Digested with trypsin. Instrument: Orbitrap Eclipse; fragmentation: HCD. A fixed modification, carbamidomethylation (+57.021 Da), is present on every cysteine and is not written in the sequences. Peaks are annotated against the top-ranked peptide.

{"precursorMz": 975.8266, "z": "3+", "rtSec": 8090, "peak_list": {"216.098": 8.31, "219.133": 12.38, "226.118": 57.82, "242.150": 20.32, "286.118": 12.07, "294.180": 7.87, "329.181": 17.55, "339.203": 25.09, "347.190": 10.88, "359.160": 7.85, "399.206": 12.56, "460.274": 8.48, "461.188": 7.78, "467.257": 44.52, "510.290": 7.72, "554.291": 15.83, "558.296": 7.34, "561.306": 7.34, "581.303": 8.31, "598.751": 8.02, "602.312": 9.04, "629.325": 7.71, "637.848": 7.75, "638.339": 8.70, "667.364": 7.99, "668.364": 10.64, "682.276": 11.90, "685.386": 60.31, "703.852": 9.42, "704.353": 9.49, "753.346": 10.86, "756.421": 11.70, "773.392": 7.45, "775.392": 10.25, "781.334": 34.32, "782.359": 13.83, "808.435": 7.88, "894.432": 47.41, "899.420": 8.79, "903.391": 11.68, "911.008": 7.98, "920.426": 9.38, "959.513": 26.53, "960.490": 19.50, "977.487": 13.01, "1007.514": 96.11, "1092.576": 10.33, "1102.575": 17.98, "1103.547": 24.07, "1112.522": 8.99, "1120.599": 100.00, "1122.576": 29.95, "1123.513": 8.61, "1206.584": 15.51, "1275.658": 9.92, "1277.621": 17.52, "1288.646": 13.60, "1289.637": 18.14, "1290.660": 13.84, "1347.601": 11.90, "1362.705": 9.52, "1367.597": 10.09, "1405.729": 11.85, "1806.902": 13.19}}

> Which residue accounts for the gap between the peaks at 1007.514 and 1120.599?
A difference of 113.085 is observed; it matches leucine or isoleucine (L/I), residue mass 113.084.

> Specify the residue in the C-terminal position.
L/I = leucine or isoleucine.

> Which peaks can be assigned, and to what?
y2 at 219.133, y3 at 347.190, y4 at 460.274, y6 at 685.386, y7 at 756.421, y11 at 1206.584, b7 at 682.276, b8 at 781.334, b9 at 894.432, b10 at 1007.514, b11 at 1120.599, b13++ at 637.848, b14 at 1405.729, b19 at 1806.902, y3-H2O at 329.181, y6-H2O at 667.364, y6-NH3 at 668.364, b11-H2O at 1102.575, a8 at 753.346, internal QS at 216.098, internal PQ at 226.118, internal QL at 242.150, internal PQL at 339.203, internal LPGM at 399.206, internal PQLQ at 467.257, internal PQLQS at 554.291

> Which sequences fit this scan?
#1 TGEGEHAVLLLPGMLGSGSTDFAPQLQSL	99%

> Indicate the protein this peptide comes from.
Biphenyl hydrolase like (Bphl, G3IEG5), residues 56 to 84.

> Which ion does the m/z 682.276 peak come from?
The ion observed at m/z 682.276 is b7. It represents the first 7 residues (TGEGEHA), charge 1+.

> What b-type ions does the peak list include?
b7, b8, b9, b10, b11, b13, b14 and b19.

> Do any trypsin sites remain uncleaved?
Zero.